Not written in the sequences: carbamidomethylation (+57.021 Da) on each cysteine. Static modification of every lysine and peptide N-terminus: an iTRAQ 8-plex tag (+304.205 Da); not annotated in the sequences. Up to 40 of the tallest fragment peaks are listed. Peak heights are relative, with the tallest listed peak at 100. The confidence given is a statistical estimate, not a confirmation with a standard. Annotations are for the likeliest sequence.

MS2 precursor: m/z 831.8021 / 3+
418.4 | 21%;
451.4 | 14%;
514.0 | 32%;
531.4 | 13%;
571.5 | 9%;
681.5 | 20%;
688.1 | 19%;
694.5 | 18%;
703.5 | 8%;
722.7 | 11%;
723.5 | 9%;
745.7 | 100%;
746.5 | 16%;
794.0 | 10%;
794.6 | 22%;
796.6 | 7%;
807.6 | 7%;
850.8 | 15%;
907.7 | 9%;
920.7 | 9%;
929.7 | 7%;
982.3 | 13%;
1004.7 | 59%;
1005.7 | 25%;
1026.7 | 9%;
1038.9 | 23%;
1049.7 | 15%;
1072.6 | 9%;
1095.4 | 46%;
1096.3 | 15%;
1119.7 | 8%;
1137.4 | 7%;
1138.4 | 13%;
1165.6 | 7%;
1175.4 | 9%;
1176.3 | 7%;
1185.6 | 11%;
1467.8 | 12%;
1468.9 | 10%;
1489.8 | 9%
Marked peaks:
| m/z | ion |
|---|---|
| 745.7 | y14²⁺ |
| 1004.7 | b6 |
| 1005.7 | b6 iso1 |
| 1038.9 | y19²⁺ |
| 418.4 | b1 |
| 681.5 | y6 |
| 1049.7 | y9 |
| 531.4 | b7²⁺ |
| 794.0 | y15-H2O²⁺ |
| 1489.8 | y14 |
Assignment: LNIFPDGGVARLRVYGTGQR, probability 0.90
Modified residues: only the fixed ones; Molecular formula: C104[13C]7H181N34[15N]O30; Calculated monoisotopic mass: 2492.3919 Da; Error: -3.0 ppm; Cleavages seen: 5 of 19; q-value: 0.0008; Measured neutral mass: 2492.384 Da; Order not fixed by the main ion series: N2-D6, G8-R11, L12-V14, Y15-R20

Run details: Biological source: Rattus rattus. Conditions of this sample: material: INS-1E insulinoma cells; strain: INS-1E. The digesting enzyme was trypsin. Peptides were fragmented with CID and the spectra were recorded on LTQ Orbitrap Velos. Fragments were measured at unit resolution, so match them within 0.5 m/z.